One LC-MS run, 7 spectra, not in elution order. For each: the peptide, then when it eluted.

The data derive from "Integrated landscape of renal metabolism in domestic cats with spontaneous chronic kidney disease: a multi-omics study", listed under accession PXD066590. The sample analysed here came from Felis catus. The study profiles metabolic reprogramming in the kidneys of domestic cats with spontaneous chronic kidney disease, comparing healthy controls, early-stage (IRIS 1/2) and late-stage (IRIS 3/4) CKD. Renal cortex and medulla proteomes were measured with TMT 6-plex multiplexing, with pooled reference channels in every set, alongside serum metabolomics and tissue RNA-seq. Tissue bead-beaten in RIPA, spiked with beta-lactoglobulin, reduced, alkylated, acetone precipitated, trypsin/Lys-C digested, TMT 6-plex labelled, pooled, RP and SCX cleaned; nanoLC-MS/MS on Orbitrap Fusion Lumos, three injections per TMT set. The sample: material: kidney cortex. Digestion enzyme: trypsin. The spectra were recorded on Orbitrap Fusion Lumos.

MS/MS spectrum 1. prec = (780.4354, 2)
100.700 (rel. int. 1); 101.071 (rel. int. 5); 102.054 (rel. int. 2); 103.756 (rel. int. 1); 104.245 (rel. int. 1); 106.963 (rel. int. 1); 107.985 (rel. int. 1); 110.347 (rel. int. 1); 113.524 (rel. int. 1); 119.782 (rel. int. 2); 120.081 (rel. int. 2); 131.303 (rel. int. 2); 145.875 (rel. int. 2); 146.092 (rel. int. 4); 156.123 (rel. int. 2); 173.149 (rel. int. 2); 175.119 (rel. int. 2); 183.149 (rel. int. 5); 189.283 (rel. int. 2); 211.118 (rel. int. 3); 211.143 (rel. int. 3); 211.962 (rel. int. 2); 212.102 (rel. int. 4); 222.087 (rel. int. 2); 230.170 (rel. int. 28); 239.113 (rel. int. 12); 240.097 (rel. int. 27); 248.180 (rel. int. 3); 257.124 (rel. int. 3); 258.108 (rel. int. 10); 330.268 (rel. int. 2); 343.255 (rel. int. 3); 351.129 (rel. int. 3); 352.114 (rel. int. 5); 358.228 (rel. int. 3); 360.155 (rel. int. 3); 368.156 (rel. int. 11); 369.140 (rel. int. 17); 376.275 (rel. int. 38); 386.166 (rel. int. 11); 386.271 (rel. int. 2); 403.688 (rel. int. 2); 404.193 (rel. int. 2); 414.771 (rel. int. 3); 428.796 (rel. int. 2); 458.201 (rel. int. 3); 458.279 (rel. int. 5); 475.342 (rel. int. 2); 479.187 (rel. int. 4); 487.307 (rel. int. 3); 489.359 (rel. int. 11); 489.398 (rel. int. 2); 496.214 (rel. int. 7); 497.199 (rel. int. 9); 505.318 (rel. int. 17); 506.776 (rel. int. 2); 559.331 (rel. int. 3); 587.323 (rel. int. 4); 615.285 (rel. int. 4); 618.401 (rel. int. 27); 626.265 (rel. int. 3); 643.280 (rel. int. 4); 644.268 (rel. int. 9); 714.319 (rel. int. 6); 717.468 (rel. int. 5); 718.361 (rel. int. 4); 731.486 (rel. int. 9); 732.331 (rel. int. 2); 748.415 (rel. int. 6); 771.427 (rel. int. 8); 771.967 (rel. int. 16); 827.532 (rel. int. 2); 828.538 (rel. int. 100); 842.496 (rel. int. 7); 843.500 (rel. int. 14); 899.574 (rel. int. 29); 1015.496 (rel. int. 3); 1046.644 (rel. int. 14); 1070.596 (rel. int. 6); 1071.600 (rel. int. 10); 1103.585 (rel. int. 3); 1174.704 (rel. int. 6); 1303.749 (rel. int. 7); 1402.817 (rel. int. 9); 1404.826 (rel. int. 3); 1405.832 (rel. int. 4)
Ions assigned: {"y1": 376.275, "y2": 505.318, "y3": 618.401, "y4": 731.486, "y5": 828.538, "y5^2": 414.771, "y6": 899.574, "y7": 1046.644, "y8": 1174.704, "y9": 1303.749, "b2": 257.124, "b3": 386.166, "b6": 732.331, "y2-H2O": 487.307, "b2-H2O": 239.113, "b2-NH3": 240.097, "b3-H2O": 368.156, "b3-NH3": 369.140, "b4-H2O": 496.214, "b4-NH3": 497.199, "b5-H2O": 643.280, "b5-NH3": 644.268, "b6-H2O": 714.319, "a1": 101.071, "p-H2O^2": 771.427, "PI-CO internal": 183.149, "PI internal": 211.143, "QE internal": 258.108, "immonium E": 102.054, "immonium F": 120.081, "intact tag": 230.170}
Rank 1: QQEQFAPILEK(+229.16)
Chance of being right: 0.99
Other possibilities: none found
Elution time: 92.2 minutes

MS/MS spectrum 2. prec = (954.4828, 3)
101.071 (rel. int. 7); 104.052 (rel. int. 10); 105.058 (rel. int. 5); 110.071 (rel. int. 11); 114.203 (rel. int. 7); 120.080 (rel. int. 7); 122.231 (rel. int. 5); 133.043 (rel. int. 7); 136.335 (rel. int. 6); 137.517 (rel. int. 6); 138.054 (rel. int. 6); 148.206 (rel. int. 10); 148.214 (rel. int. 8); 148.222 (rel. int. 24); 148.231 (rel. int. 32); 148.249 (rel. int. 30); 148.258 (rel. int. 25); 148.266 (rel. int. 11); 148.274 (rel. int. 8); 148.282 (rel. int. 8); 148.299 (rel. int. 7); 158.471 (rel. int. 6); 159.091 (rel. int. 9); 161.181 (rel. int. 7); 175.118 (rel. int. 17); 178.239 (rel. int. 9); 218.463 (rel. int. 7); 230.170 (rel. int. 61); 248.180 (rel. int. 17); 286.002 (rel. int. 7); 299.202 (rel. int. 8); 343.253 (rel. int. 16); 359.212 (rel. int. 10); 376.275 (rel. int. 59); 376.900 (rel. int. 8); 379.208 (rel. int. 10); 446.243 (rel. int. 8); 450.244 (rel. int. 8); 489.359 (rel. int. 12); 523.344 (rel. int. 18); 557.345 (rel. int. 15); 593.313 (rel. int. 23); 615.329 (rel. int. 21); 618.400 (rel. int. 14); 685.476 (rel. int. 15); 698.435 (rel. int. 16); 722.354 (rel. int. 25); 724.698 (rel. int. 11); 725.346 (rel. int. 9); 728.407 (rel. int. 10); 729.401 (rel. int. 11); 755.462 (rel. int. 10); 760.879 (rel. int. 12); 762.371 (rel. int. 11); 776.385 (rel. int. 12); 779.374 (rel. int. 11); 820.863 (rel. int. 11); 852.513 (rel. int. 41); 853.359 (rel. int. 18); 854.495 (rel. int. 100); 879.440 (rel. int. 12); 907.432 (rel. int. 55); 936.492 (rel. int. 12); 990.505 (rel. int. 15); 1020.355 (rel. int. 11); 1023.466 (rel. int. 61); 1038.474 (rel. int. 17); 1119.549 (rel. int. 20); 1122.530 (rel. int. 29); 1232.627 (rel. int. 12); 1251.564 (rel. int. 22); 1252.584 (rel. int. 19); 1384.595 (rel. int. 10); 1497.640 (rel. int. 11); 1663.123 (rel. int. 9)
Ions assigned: {"y1": 376.275, "y2": 489.359, "y3": 618.400, "y4": 755.462, "y5": 852.513, "b4": 615.329, "b5": 728.407, "b7": 990.505, "b8": 1119.549, "b9": 1232.627, "b17^2": 1122.530, "immonium Q": 101.071, "immonium H": 110.071, "immonium F": 120.080, "immonium C(cam)": 133.043, "intact tag": 230.170}
Rank 1: (+229.16)-GAQEIFN(+0.98)ELPC(+57.02)EYVEPHELK(+229.16)
Chance of being right: 0.95
Other possibilities: none found
Elution time: 135.8 minutes

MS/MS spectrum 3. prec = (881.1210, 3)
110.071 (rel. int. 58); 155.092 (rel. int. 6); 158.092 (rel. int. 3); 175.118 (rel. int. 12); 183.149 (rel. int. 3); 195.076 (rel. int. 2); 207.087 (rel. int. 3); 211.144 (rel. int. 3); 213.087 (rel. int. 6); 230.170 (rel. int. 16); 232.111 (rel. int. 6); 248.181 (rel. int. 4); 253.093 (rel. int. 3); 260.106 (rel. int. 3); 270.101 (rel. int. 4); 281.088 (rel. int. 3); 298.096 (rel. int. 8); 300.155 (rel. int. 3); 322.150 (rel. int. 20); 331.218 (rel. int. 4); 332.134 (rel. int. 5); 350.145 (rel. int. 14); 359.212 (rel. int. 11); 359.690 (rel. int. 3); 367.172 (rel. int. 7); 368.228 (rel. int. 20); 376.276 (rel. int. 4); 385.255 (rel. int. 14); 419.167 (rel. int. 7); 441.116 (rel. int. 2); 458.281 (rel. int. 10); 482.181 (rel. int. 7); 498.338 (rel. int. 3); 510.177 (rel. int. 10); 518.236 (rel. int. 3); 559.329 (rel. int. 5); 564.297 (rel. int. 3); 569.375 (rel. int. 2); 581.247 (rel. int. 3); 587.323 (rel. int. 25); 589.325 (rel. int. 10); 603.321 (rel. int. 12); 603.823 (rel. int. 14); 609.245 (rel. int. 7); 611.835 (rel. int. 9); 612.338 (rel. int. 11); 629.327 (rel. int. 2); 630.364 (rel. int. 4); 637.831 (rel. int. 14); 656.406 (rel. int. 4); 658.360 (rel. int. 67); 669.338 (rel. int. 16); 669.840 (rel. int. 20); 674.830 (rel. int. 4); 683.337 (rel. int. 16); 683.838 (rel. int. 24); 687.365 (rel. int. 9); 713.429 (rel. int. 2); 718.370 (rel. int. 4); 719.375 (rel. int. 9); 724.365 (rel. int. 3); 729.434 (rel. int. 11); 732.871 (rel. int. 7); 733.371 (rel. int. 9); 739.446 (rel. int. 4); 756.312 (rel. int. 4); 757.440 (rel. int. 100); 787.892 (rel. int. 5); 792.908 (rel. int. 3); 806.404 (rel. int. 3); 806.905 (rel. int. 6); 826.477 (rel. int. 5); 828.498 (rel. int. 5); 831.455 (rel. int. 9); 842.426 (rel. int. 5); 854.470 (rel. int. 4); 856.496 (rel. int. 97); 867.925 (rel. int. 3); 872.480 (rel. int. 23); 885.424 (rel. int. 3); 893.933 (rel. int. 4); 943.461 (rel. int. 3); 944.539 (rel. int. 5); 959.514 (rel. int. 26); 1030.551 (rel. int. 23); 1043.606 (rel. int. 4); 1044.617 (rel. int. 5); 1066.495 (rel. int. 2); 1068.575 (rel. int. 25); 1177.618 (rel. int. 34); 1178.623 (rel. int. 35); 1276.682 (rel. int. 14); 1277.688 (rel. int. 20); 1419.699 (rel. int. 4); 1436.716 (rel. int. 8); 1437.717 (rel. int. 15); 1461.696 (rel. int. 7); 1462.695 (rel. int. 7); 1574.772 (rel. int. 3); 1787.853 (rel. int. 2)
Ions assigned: {"y1": 175.118, "y3": 385.255, "y4": 498.338, "y5": 569.375, "y6": 656.406, "y8": 872.480, "y9": 959.514, "y10": 1030.551, "y11": 1177.618, "y12": 1276.682, "y13": 1436.716, "b1": 359.212, "b2": 458.281, "b3": 587.323, "b4": 658.360, "b6": 856.496, "b8": 1068.575, "b9^2": 603.321, "b10^2": 683.337, "b11^2": 732.871, "b12^2": 806.404, "y1-NH3": 158.092, "y3-NH3": 368.228, "y7-H2O": 739.446, "y8-H2O": 854.470, "y13-NH3": 1419.699, "a1": 331.218, "a3": 559.329, "a4": 630.364, "a6": 828.498, "LP-CO internal": 183.149, "LP internal": 211.144, "PD internal": 213.087, "C(+57.02)V-CO internal": 232.111, "DH internal": 253.093, "C(+57.02)V internal": 260.106, "HC(+57.02)-CO internal": 270.101, "HC(+57.02) internal": 298.096, "VEA internal": 300.155, "PDH internal": 350.145, "PDHC(+57.02) internal": 510.177, "PDHC(+57.02)V internal": 609.245, "PDHC(+57.02)VF internal": 756.312, "immonium H": 110.071, "intact tag": 230.170, "b9^2 M+1": 603.823, "b10^2 M+1": 683.838, "b11^2 M+1": 733.371, "b12^2 M+1": 806.905, "y11 M+1": 1178.623, "y12 M+1": 1277.688}
Rank 1: (+229.16)-EVEAVVPDHC(+57.02)VFASN(+0.98)TSALPIR
Chance of being right: 0.98
Other possibilities: none found
Elution time: 129.1 minutes

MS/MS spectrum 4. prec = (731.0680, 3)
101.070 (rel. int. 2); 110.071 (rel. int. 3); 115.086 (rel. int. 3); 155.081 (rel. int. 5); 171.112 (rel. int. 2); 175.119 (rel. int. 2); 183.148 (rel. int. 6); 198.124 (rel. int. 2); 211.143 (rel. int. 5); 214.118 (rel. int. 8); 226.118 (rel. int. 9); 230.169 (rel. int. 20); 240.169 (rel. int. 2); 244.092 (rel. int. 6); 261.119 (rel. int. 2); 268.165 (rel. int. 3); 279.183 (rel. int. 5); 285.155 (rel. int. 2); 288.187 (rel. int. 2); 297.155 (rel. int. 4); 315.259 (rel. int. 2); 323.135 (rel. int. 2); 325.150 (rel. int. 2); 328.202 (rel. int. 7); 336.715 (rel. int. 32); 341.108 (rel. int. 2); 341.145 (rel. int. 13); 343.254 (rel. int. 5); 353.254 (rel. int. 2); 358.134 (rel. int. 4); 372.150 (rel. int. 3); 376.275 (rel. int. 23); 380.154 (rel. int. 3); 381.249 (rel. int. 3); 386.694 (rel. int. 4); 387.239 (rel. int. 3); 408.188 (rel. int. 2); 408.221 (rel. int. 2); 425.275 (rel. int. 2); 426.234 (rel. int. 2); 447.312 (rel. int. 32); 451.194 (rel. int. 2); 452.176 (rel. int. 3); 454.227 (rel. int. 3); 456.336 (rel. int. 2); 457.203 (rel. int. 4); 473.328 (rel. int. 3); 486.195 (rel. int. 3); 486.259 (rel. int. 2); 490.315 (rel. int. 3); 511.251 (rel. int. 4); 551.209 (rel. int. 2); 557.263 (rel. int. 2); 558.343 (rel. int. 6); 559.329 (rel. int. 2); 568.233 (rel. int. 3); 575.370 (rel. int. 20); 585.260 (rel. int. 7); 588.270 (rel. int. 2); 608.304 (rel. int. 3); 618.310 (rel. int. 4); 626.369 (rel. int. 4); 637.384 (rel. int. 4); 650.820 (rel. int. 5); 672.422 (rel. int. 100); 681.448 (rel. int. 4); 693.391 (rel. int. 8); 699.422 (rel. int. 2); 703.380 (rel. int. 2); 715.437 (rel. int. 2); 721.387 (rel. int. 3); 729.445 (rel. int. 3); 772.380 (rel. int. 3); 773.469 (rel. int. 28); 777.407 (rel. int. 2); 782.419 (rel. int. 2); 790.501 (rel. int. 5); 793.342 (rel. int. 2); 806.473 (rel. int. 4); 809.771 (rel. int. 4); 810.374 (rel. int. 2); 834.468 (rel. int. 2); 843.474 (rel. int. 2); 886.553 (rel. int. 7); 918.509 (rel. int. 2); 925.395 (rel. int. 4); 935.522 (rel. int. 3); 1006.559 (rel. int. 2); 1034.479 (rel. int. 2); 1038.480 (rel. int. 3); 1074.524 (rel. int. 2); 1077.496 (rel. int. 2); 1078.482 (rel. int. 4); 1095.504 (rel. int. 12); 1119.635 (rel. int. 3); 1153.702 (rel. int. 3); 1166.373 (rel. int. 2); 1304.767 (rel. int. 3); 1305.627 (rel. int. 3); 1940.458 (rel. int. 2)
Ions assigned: {"y1": 376.275, "y2": 447.312, "y3": 575.370, "y3^2": 288.187, "y4": 672.422, "y4^2": 336.715, "y5": 773.469, "y5^2": 387.239, "y6": 886.553, "y9": 1153.702, "b2": 214.118, "b3": 285.155, "b5": 457.203, "b6": 585.260, "b9": 810.374, "b10": 925.395, "b11": 1038.480, "b12": 1095.504, "y3-NH3": 558.343, "y4-NH3^2": 328.202, "b4-NH3": 325.150, "b6-NH3": 568.233, "b9-NH3": 793.342, "b12-H2O": 1077.496, "b12-NH3": 1078.482, "a6": 557.263, "PG internal": 155.081, "LG internal": 171.112, "PL-CO internal": 183.148, "QP-CO internal": 198.124, "PL internal": 211.143, "QP internal": 226.118, "DQ internal": 244.092, "LGP internal": 268.165, "PQA internal": 297.155, "DQP internal": 341.145, "NAGD internal": 358.134, "AGDQ internal": 372.150, "LGPL internal": 381.249, "PLIT internal": 425.275, "PGADL internal": 454.227, "PGADLG internal": 511.251, "immonium Q": 101.070, "intact tag": 230.169}
Rank 1: VNAGDQPGADLGPLITPQAK(+229.16)
Chance of being right: 0.99
Other possibilities: none found
Elution time: 113.1 minutes

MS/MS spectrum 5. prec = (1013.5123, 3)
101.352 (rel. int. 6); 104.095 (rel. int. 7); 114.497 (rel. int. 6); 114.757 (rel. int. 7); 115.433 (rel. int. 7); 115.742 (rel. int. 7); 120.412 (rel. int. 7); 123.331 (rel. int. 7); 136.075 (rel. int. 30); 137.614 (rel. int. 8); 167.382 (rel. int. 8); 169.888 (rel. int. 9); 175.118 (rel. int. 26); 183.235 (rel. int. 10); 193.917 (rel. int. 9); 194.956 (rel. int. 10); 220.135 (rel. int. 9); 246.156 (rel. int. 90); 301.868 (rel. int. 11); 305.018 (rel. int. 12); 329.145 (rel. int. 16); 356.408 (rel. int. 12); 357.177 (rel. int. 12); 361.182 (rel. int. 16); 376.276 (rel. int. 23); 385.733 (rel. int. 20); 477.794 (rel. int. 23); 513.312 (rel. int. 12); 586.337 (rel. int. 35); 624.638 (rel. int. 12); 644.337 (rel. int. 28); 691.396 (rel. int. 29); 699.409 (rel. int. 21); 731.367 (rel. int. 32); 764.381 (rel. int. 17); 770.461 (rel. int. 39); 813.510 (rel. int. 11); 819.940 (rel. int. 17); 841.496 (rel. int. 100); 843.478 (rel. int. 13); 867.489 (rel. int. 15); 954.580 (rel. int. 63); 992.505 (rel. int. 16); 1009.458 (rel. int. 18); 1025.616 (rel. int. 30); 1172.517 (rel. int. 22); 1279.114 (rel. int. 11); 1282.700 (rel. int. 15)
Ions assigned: {"y1": 175.118, "y2": 246.156, "y3": 361.182, "y6": 644.337, "y7": 731.367, "y9": 1009.458, "y10": 1172.517, "b3": 586.337, "b5": 770.461, "b6": 841.496, "b7": 954.580, "b8": 1025.616, "AQE internal": 329.145, "ELN internal": 357.177, "immonium Y": 136.075}
Rank 1: (+229.16)-VEQIAAIAQELNELDYYDSPSVN(+0.98)AR
Chance of being right: 0.99
Other possibilities: none found
Elution time: 162.1 minutes

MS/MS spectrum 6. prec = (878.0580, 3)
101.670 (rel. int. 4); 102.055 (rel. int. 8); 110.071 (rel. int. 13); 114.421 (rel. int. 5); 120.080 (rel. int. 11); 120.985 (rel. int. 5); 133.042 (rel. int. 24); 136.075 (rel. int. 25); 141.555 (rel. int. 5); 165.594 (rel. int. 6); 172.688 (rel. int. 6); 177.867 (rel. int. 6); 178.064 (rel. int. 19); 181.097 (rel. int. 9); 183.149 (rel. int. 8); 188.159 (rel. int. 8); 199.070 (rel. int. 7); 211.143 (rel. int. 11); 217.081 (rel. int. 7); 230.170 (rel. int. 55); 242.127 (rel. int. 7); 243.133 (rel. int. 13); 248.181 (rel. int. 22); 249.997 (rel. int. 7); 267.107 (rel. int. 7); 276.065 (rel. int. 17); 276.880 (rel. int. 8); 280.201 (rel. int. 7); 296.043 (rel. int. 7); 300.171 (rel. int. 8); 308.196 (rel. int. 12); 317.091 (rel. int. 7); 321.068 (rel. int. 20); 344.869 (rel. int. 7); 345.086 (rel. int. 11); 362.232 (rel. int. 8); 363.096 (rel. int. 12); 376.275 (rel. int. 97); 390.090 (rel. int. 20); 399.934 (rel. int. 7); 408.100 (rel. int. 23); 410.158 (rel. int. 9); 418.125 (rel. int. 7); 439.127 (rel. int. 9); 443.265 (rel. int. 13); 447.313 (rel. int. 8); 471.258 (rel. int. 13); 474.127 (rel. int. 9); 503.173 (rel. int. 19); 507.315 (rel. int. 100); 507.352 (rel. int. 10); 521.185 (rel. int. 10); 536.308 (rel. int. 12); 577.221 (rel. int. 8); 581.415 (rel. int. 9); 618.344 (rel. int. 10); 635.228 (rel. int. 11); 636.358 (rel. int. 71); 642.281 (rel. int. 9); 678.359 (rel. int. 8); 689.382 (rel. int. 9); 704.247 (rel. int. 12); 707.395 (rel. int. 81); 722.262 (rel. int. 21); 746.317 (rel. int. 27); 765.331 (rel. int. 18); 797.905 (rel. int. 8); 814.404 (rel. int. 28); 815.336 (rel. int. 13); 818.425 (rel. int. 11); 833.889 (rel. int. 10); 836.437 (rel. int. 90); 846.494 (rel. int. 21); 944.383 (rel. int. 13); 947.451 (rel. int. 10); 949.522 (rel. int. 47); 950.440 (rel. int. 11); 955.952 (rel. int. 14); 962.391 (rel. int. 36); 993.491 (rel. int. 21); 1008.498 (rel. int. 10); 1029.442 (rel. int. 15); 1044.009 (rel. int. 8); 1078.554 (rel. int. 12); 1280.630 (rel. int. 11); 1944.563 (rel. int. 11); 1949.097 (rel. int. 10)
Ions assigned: {"y1": 376.275, "y2": 507.315, "y3": 636.358, "y4": 707.395, "y5": 836.437, "y6": 949.522, "y7": 1078.554, "y9": 1280.630, "y14^2": 955.952, "b2": 321.068, "b3": 408.100, "b4": 521.185, "b5": 635.228, "b6": 722.262, "b9": 1029.442, "y3-H2O": 618.344, "y4-H2O": 689.382, "y5-H2O": 818.425, "y14-NH3^2": 947.451, "b3-H2O": 390.090, "b4-H2O": 503.173, "b6-H2O": 704.247, "a1": 133.042, "PL-CO internal": 183.149, "SE-H2O internal": 199.070, "PL internal": 211.143, "SE internal": 217.081, "EI internal": 243.133, "C(+57.02)D internal": 276.065, "PPL internal": 308.196, "C(+57.02)DS-H2O internal": 345.086, "C(+57.02)DS internal": 363.096, "YC(+57.02)D internal": 439.127, "PPLY internal": 471.258, "PPLYC(+57.02)D internal": 746.317, "immonium E": 102.055, "immonium Y": 136.075, "intact tag": 230.170}
Rank 1: C(+57.02)C(+57.02)SINSPPLYC(+57.02)DSEIEAEMK(+229.16)
Chance of being right: 0.99
Other possibilities: none found
Elution time: 119.2 minutes

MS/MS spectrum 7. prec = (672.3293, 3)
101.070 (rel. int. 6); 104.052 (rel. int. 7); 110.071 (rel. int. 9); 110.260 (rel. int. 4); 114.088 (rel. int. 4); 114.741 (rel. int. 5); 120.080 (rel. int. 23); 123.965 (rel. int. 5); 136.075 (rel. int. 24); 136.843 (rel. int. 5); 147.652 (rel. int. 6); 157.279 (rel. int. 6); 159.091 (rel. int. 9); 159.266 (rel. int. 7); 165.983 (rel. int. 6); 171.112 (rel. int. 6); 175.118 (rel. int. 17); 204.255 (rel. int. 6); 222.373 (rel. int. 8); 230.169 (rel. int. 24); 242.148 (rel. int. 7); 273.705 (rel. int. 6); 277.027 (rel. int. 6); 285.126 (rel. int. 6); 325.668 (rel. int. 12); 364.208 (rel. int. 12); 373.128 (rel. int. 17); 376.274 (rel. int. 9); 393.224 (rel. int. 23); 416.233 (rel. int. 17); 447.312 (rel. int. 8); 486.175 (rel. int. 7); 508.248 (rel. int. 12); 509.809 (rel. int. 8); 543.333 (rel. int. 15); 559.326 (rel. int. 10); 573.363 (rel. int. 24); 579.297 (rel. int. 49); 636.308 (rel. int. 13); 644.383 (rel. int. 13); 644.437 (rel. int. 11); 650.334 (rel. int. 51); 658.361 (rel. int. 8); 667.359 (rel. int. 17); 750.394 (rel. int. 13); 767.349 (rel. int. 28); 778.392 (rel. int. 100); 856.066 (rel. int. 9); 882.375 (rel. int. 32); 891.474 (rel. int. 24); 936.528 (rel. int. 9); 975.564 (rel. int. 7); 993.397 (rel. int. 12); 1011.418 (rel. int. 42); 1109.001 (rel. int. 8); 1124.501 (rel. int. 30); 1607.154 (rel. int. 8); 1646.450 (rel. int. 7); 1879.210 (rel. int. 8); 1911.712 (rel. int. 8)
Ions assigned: {"y1": 175.118, "y3": 393.224, "y4": 508.248, "y5": 636.308, "y6": 767.349, "y7": 882.375, "y8": 1011.418, "y9": 1124.501, "b2": 416.233, "b3": 579.297, "b4": 650.334, "b5": 778.392, "b6": 891.474, "a5": 750.394, "QL internal": 242.148, "immonium Q": 101.070, "immonium M": 104.052, "immonium F": 120.080, "immonium Y": 136.075, "intact tag": 230.169}
Rank 1: (+229.16)-ADYAQLLEDMQN(+0.98)AFR
Chance of being right: 0.98
Other possibilities: none found
Elution time: 158.6 minutes